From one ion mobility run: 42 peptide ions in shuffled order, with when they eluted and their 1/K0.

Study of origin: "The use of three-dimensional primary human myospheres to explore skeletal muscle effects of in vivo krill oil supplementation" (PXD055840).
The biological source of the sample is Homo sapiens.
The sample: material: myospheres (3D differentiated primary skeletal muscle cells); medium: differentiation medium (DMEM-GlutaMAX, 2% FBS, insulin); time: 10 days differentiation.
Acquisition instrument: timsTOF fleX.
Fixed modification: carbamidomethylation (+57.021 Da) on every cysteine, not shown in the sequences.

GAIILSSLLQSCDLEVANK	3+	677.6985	39.3	0.915
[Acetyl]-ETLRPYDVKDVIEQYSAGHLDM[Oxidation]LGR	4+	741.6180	26.7	0.925
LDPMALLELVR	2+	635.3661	42.1	0.911
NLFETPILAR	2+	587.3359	33.5	0.882
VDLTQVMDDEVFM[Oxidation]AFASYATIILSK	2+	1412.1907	42.2	1.269
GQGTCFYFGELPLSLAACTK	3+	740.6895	40.8	0.961
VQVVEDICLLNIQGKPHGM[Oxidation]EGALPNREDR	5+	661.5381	27.9	0.889
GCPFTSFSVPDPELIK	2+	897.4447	36.4	1.082
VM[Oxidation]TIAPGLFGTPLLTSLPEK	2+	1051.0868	41.3	1.192
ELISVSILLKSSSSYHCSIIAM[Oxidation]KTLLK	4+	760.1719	42.0	0.943
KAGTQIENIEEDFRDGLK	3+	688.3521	29.6	0.872
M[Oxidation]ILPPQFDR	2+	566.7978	25.8	0.857
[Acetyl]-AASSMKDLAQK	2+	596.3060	15.4	0.857
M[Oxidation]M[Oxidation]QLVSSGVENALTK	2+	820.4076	24.6	1.020
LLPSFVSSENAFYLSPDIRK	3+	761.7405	35.4	0.953
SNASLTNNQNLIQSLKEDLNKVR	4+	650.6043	34.1	0.860
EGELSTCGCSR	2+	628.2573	8.2	0.861
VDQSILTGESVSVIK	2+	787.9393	29.6	1.027
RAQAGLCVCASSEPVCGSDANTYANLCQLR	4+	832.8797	27.6	0.977
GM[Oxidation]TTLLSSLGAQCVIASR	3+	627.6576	33.6	0.925
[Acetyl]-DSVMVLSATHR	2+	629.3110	21.1	0.919
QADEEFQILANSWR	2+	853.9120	36.5	1.033
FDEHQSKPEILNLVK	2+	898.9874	25.7	1.082
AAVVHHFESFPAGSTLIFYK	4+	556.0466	30.8	0.855
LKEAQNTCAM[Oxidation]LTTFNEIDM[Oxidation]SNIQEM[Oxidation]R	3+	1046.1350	26.4	1.007
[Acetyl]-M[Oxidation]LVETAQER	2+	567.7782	16.4	0.860
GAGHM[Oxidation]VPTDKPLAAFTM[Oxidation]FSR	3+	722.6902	26.9	0.869
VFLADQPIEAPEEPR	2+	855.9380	28.6	1.031
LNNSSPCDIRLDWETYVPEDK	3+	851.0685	31.2	0.940
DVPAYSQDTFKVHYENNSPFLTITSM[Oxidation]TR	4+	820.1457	32.4	1.039
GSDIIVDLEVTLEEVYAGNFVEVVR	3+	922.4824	42.2	1.115
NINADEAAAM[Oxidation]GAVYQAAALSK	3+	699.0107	31.8	0.945
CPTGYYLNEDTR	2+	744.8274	19.6	0.984
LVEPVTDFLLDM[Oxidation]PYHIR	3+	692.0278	37.4	0.905
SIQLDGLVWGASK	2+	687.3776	34.7	0.948
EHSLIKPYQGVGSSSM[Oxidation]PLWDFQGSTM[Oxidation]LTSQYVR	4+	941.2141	33.0	0.961
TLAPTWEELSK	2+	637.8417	28.7	0.894
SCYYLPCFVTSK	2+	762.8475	32.3	0.980
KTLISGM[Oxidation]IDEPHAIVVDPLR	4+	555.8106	28.8	0.866
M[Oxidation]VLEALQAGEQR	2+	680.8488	30.7	0.925
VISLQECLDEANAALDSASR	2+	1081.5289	37.7	1.183
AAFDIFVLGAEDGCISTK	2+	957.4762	39.9	1.128